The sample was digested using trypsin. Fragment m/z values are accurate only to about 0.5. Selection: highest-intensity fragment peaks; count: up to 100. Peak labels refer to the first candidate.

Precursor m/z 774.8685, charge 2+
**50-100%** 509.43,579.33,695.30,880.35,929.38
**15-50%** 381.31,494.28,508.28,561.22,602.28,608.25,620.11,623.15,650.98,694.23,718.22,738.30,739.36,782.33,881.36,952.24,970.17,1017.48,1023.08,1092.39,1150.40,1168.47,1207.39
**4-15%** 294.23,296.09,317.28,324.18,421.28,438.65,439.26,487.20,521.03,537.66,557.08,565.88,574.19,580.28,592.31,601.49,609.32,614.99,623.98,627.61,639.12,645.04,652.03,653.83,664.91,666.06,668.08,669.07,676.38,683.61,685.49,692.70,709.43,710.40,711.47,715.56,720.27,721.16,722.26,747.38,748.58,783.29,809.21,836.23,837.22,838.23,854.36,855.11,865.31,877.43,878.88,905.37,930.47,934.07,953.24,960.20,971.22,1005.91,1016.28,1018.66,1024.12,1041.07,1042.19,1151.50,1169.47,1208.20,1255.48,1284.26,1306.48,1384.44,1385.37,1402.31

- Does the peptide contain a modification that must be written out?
  Yes. What should be reported: oxidation on M12.

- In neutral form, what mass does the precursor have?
  1547.722 Da, found by subtracting 1.00728 from the m/z and multiplying the difference by 2.

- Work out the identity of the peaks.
  294.23 = y2; 381.31 = y3; 494.28 = y4; 608.25 = y5; 695.30 = y6; 782.33 = y7; 929.38 = y8; 1092.39 = y9; 1207.39 = y10; 1306.48 = y11; 653.83 = y11++; 710.40 = y12++; 620.11 = b5; 854.36 = b7; 1168.47 = b10; 1255.48 = b11; 324.18 = b3-H2O; 439.26 = b4-H2O; 602.28 = b5-H2O; 1150.40 = b10-H2O; 592.31 = a5; 739.36 = a6; 609.32 = y5 isotope; 783.29 = y7 isotope; 930.47 = y8 isotope; 1169.47 = b10 isotope; 1208.20 = y10 isotope

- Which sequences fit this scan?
  ELVDYFSSNISM(ox)K
ID confidence: firm, 99%

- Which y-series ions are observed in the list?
  y2, y3, y4, y5, y6, y7, y8, y9, y10, y11 and y12.

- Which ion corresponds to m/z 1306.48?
  The peak at m/z 1306.48 belongs to y11, i.e. the last 11 residues (VDYFSSNISMK), charge 1+.

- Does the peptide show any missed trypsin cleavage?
  No.